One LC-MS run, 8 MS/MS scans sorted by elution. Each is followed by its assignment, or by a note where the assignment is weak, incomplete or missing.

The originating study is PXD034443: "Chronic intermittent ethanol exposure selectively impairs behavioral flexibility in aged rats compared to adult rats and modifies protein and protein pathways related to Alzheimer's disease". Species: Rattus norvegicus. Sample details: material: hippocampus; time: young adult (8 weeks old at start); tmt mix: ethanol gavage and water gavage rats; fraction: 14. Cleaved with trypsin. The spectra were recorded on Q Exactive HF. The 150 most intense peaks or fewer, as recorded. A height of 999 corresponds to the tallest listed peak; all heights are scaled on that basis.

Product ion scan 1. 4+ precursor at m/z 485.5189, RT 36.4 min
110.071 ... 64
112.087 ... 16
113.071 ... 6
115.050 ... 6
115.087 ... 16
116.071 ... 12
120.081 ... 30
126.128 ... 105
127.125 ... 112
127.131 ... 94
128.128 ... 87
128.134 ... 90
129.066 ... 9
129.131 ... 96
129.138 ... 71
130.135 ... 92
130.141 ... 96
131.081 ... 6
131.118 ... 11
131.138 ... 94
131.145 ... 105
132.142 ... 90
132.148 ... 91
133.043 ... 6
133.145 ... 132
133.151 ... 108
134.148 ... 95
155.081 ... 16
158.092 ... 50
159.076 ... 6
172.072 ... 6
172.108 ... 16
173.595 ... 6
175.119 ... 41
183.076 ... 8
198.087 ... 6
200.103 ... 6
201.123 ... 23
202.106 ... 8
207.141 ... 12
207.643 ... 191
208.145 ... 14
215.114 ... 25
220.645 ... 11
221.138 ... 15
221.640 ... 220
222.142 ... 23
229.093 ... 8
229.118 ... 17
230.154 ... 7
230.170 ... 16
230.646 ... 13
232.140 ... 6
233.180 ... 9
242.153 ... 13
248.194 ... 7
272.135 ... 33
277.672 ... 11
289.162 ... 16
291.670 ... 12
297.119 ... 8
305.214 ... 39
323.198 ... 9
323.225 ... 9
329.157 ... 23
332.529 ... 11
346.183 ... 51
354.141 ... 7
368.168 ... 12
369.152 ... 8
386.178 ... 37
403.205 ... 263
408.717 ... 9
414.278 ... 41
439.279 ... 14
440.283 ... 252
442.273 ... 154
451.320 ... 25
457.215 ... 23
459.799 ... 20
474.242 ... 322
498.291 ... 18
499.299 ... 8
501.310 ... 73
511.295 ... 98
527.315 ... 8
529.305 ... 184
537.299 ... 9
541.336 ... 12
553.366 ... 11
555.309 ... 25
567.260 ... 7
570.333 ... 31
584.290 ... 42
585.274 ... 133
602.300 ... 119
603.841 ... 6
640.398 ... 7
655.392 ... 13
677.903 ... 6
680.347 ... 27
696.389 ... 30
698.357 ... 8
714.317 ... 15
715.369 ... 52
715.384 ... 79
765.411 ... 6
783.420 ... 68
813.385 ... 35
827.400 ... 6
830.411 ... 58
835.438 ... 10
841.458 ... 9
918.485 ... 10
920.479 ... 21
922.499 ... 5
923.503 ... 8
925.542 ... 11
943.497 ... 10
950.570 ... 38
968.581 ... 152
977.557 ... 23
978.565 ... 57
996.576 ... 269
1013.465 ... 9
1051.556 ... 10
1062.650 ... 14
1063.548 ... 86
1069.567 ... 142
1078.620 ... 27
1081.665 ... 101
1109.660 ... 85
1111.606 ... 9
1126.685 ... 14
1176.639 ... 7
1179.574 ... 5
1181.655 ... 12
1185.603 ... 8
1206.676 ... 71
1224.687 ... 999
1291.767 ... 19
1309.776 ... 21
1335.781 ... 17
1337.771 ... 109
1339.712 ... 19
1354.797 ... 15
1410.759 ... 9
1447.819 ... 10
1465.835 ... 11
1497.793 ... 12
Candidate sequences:
  [TMTpro]-HC[Carbamidomethyl]GK[TMTpro]ASTRSGNR (moderate, 75%)
Fragment matches: Imm-H = 110.071; Imm-R-NH3 = 112.087; reporter = 126.128; reporter = 127.125; reporter = 127.131; reporter = 128.128; reporter = 128.134; reporter = 129.131; reporter = 129.138; reporter = 130.135; reporter = 130.141; reporter = 131.138; reporter = 131.145; reporter = 132.142; reporter = 132.148; Imm-C(cam) = 133.043; reporter = 133.145; reporter = 133.151; reporter = 134.148; y1-NH3+ = 158.092; y3++ = 173.595; y1+ = 175.119; b1++ = 221.640; b1++ 13C = 222.142; y2-NH3+ = 272.135; y2+ = 289.162; tag ion = 305.214; y3-NH3+ = 329.157; y3+ = 346.183; a1+ = 414.278; b1+ = 442.273; b2-H2O+ = 584.290; b2+ = 602.300; y11+ = 1497.793

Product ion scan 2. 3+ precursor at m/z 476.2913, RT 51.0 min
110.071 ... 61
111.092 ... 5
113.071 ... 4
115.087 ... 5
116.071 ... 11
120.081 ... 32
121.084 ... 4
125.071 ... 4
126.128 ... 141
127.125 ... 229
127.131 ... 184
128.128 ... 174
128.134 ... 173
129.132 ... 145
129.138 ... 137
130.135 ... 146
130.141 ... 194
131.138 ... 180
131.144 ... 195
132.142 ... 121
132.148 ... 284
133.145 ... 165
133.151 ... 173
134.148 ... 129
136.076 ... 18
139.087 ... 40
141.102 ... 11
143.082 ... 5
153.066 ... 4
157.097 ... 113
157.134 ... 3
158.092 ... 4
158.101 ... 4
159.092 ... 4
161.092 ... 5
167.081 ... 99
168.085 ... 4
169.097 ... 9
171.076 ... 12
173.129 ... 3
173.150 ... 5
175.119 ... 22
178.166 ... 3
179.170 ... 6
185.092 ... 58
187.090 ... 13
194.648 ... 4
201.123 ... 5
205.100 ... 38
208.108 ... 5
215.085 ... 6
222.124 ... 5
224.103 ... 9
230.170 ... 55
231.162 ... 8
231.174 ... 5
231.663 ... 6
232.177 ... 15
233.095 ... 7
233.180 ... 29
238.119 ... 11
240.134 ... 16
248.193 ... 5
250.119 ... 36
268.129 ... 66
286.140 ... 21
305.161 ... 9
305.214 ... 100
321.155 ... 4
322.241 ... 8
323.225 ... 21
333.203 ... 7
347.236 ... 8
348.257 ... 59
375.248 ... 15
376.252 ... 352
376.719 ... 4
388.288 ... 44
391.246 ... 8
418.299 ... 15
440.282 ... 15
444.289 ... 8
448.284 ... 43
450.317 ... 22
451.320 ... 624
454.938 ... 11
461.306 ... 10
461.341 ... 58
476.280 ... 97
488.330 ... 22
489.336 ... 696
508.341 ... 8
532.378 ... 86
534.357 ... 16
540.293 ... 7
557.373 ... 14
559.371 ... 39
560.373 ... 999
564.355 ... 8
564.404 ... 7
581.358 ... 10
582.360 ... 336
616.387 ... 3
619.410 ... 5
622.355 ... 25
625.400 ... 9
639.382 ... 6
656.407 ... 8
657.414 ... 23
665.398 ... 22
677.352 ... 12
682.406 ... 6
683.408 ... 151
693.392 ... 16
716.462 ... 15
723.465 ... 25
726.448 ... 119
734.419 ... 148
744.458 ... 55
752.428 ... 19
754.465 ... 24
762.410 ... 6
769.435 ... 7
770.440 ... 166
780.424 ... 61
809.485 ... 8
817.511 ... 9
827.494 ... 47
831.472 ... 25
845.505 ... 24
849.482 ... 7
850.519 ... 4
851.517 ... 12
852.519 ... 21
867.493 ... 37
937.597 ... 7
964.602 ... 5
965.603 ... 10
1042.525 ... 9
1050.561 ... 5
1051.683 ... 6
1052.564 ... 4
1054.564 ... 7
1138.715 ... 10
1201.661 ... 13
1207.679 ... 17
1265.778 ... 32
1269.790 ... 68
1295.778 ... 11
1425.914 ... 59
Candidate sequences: unknown

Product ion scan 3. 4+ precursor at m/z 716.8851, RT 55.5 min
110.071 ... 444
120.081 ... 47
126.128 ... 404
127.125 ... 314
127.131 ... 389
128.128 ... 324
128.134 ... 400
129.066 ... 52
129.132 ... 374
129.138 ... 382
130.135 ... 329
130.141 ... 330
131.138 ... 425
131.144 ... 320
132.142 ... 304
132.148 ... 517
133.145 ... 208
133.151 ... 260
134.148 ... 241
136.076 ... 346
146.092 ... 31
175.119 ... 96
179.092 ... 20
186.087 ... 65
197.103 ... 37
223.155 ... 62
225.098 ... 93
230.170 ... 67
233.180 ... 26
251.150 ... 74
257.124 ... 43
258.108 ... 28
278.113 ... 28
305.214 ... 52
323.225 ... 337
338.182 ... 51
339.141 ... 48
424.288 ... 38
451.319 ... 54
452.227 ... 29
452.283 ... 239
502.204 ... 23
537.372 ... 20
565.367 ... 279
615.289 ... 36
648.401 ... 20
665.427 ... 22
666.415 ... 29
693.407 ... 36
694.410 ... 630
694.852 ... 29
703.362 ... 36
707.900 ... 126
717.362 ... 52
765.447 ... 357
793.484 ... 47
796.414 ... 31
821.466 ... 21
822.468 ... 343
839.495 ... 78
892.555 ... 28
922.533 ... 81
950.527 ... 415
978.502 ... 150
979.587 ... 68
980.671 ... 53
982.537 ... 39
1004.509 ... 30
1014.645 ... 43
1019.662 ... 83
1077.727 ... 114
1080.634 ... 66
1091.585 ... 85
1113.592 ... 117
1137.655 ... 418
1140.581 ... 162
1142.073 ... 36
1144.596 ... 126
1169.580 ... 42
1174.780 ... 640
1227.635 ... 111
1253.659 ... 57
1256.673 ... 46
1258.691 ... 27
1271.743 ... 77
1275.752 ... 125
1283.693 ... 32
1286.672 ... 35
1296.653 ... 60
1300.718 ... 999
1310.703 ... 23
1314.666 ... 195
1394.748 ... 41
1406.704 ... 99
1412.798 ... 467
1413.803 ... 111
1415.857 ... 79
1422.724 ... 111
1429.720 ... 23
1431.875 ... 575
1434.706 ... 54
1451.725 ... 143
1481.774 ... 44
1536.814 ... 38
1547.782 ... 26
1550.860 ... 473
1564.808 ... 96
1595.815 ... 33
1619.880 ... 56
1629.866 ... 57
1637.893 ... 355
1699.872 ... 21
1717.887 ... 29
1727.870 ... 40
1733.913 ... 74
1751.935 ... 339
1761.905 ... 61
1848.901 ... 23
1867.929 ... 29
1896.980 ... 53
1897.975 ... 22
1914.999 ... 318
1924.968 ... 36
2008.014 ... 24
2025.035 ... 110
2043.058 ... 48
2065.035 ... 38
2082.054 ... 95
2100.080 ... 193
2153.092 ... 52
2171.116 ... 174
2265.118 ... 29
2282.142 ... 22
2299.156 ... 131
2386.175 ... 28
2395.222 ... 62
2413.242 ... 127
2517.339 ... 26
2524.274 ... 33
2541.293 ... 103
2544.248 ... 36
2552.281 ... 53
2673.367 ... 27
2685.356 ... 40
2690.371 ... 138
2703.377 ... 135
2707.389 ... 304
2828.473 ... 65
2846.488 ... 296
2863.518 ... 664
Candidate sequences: no peptide assigned

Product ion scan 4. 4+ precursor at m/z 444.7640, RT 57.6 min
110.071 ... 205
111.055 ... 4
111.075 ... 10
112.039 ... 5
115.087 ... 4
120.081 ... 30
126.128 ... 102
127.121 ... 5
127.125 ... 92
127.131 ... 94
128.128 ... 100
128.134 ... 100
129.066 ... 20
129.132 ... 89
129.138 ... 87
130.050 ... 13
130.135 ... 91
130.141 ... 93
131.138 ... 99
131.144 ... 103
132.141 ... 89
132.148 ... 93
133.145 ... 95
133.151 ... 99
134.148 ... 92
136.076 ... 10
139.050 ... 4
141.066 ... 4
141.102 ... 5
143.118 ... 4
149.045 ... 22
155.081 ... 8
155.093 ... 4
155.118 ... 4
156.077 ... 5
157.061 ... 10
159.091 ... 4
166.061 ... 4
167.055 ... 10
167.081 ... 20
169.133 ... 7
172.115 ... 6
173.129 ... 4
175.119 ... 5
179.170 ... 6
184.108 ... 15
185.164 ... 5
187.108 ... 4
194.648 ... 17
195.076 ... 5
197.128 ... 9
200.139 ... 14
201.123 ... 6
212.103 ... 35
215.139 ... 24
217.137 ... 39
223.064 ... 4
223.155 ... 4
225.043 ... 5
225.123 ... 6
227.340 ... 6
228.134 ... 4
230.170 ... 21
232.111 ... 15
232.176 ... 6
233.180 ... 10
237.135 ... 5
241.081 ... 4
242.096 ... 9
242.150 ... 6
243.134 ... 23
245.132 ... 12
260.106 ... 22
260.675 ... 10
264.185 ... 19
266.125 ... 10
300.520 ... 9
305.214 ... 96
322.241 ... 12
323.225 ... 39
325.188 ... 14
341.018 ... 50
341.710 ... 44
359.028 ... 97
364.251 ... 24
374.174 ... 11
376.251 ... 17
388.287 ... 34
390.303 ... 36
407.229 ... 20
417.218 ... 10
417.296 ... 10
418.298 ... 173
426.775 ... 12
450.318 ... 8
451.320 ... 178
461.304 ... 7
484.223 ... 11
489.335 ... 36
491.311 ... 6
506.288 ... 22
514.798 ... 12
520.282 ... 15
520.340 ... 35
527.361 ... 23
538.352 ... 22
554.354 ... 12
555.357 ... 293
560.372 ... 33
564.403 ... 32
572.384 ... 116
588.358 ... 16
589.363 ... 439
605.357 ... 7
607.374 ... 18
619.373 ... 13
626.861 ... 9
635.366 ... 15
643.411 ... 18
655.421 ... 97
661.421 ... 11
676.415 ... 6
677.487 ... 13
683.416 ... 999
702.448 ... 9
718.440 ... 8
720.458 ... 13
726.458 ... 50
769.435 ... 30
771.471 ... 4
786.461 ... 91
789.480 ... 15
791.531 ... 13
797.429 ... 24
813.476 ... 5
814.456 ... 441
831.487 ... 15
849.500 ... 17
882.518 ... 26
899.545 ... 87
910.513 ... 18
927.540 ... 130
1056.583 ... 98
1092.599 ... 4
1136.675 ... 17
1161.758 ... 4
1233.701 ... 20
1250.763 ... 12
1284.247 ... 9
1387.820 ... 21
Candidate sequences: unknown

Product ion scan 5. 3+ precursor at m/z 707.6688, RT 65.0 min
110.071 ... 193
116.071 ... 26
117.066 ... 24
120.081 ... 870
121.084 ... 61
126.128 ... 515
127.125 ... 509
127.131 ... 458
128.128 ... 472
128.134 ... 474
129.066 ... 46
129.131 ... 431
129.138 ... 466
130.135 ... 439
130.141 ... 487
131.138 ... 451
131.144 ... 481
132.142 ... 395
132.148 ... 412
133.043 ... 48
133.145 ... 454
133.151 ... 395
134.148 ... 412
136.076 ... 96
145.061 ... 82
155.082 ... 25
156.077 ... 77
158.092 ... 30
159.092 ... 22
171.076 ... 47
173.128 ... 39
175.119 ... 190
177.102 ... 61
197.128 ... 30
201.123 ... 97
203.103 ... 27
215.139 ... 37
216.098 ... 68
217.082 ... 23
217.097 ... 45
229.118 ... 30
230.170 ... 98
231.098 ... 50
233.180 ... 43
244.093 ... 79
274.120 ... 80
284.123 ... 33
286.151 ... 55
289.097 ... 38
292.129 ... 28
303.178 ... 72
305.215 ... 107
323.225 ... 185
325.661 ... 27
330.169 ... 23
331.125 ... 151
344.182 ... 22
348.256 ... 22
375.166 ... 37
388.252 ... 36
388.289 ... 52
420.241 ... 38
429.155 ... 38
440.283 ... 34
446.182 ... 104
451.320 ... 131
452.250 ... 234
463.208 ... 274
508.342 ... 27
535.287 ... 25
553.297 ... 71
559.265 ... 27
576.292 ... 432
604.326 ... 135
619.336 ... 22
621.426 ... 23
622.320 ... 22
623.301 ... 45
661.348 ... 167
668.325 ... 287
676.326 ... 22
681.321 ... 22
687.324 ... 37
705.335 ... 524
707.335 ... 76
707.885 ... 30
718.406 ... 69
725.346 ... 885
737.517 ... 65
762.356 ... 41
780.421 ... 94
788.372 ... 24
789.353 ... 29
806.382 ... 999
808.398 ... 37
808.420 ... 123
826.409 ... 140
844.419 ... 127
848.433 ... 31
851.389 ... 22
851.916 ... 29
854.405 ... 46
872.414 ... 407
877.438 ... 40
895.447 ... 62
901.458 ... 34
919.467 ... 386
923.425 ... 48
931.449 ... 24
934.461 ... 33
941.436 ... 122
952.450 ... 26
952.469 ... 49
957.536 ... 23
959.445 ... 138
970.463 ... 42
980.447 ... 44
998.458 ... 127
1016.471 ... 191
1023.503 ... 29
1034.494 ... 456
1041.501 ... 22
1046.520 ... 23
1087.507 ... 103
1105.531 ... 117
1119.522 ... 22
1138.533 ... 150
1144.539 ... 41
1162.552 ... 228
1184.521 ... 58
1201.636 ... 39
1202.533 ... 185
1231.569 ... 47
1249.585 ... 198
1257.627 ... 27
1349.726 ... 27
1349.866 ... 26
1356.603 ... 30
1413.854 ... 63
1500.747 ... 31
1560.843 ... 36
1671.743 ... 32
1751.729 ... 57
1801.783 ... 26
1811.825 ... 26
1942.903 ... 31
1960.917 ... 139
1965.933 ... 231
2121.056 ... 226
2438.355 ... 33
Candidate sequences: no confident match

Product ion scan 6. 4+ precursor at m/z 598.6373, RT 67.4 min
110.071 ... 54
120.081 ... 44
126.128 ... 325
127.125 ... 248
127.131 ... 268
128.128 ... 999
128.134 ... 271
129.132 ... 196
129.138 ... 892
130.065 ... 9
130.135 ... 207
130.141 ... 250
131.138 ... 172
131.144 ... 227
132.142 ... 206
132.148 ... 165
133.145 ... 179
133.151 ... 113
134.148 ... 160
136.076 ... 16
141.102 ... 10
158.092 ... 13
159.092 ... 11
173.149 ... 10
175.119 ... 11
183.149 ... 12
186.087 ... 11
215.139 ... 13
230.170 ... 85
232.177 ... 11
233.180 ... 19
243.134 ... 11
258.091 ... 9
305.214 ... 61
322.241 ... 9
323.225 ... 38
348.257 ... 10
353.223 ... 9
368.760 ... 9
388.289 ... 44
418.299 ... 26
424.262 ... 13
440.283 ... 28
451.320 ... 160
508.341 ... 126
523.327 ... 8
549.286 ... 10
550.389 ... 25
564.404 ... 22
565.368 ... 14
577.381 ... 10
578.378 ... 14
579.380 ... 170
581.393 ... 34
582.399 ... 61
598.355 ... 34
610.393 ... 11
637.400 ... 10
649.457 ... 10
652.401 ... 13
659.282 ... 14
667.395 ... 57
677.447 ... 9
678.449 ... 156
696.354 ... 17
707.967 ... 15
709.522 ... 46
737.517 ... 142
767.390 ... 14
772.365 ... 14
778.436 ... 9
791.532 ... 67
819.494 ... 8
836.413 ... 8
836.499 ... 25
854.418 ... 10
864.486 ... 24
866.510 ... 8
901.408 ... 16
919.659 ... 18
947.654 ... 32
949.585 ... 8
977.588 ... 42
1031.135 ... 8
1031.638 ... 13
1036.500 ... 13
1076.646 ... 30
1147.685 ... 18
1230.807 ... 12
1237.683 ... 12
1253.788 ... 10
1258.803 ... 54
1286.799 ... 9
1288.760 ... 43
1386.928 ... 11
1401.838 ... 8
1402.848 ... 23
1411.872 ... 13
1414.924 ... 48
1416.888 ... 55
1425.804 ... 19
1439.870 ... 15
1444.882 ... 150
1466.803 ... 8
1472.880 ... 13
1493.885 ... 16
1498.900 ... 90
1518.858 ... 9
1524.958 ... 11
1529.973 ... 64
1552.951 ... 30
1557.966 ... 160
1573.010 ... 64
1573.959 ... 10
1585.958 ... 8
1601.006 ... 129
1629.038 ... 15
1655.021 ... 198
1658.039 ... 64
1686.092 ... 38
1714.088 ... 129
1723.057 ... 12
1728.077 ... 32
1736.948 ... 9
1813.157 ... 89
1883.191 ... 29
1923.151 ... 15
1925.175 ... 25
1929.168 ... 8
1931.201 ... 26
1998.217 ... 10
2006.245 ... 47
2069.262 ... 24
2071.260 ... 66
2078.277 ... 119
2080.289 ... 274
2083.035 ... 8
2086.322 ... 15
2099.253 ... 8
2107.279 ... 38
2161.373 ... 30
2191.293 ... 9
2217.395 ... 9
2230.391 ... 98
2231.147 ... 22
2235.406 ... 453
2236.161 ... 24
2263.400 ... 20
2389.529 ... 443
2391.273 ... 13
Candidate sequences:
  [TMTpro]-K[TMTpro]MATK[TMTpro]QLNLK[TMTpro] (moderate, 75%)
Fragment matches: reporter = 126.128; reporter = 127.125; reporter = 127.131; reporter = 128.128; reporter = 128.134; reporter = 129.132; reporter = 129.138; reporter = 130.135; reporter = 130.141; reporter = 131.138; reporter = 131.144; reporter = 132.142; reporter = 132.148; reporter = 133.145; reporter = 133.151; reporter = 134.148; tag ion = 305.214; y1+ = 451.320; y2+ = 564.404; y3+ = 678.449; a1+ = 709.522; b1+ = 737.517; y4+ = 791.532; y9-NH3++ = 819.494; a6+ = 1573.010; b6+ = 1601.006; y9+ = 1655.021; a7+ = 1686.092; b7+ = 1714.088

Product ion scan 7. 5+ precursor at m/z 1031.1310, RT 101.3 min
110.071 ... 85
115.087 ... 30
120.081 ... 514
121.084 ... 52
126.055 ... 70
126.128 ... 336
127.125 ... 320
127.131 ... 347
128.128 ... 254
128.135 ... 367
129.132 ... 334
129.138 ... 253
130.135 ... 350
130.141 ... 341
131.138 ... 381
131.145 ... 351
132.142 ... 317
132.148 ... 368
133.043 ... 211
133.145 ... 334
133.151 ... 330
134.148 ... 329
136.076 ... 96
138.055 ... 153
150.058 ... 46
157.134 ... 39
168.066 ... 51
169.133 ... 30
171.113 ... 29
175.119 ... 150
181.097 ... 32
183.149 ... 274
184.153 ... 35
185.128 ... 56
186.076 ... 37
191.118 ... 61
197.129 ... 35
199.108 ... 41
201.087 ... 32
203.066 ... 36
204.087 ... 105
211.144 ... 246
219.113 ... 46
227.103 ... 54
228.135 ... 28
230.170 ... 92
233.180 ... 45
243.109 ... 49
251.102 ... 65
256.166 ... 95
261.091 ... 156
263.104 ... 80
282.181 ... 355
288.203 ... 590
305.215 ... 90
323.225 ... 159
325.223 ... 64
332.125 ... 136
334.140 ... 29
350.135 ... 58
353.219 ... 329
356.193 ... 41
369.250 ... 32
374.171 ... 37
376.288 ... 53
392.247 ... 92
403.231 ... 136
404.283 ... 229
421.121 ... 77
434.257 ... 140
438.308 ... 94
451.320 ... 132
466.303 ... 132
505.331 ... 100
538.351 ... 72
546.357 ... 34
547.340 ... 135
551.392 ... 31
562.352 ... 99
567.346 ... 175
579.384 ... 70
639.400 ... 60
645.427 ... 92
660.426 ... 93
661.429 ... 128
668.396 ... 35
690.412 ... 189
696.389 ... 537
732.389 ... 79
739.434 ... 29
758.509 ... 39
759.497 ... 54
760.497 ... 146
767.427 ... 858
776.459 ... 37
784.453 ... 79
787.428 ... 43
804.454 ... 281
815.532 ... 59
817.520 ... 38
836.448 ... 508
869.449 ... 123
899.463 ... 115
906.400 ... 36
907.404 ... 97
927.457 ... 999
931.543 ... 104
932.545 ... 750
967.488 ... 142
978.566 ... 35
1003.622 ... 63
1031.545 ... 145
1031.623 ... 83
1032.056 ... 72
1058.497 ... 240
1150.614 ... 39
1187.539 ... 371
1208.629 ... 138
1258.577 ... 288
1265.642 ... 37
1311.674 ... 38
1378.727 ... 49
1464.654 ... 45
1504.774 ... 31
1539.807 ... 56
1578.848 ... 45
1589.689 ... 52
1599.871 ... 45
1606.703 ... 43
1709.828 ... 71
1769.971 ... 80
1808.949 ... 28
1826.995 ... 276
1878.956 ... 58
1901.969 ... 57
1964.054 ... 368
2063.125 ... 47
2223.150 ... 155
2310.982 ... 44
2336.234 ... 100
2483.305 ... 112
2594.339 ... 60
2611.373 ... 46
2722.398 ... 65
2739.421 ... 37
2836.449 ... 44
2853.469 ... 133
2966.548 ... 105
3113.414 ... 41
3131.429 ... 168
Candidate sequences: no reliable match

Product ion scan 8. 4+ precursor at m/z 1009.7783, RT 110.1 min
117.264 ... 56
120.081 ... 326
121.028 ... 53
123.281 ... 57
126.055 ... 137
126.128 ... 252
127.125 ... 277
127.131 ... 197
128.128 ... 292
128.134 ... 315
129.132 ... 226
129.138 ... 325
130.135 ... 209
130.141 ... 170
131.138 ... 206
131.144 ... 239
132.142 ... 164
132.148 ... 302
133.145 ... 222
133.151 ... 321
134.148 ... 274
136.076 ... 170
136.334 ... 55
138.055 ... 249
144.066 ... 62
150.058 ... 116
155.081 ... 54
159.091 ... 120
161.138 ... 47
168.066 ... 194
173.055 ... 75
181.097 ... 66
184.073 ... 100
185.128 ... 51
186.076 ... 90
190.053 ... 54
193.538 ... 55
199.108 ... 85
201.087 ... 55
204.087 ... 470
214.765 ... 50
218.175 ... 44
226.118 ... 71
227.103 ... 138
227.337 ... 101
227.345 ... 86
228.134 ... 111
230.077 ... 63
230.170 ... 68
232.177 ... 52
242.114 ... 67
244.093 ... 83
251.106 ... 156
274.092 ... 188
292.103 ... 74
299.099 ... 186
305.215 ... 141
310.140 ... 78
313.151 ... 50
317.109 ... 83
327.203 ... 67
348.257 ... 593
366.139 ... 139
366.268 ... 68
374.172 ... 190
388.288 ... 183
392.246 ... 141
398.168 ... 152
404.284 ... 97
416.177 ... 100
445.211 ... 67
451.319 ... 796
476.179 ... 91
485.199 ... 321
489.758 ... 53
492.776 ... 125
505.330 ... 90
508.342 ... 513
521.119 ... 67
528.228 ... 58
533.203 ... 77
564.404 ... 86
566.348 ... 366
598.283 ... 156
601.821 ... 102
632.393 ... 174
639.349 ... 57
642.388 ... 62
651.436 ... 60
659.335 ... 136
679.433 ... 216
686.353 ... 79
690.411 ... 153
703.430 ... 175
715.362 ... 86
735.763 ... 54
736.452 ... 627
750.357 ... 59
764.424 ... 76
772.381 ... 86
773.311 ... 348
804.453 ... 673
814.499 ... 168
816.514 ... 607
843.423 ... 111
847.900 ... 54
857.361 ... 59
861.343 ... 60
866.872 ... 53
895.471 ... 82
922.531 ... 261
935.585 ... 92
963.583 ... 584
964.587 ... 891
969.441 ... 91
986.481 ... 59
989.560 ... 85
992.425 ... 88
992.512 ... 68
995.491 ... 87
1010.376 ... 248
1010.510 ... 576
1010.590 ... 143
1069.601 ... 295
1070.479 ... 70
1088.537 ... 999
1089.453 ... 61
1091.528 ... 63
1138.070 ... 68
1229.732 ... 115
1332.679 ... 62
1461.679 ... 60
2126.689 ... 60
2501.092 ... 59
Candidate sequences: unidentified